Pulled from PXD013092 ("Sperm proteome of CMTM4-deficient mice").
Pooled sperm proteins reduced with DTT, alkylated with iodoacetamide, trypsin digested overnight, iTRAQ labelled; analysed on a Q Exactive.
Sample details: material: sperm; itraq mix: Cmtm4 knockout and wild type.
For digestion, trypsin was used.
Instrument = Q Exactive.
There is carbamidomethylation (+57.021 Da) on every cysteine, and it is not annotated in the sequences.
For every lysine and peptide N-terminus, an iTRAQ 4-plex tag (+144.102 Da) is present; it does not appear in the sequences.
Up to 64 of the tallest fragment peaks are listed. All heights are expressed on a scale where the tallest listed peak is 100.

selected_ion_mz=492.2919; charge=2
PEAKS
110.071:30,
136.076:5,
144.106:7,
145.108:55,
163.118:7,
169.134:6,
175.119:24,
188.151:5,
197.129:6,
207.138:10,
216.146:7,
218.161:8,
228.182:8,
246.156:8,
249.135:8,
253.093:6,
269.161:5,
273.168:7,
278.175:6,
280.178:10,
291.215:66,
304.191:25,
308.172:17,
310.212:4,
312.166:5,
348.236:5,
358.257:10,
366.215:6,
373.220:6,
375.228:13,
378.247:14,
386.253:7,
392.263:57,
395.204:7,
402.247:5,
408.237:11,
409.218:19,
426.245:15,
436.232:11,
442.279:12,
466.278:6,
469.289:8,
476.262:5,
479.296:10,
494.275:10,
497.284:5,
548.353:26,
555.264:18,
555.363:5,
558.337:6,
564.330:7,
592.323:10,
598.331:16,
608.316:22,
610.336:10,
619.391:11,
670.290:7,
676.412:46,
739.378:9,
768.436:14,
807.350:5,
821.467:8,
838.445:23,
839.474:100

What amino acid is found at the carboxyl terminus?
Lysine (K).

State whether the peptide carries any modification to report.
No modification to report.

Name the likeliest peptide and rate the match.
YGAGVTK
Confidence: 0.98

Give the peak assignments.
136.076 Imm-Y | 145.108 tag ion | 280.178 a1+ | 291.215 y1+ | 308.172 b1+ | 392.263 y2+ | 408.237 a3+ | 436.232 b3+ | 548.353 y4+ | 564.330 a5+ | 592.323 b5+ | 619.391 y5+ | 676.412 y6+

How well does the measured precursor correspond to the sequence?
Calculated m/z 492.2918 implies an error of +0.1 ppm.

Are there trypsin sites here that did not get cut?
No missed sites.

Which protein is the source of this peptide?
Hydroxyacid-oxoacid transhydrogenase, mitochondrial (Adhfe1, Q8R0N6), residues 54 to 60.

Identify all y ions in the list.
y1, y2, y4, y5 and y6.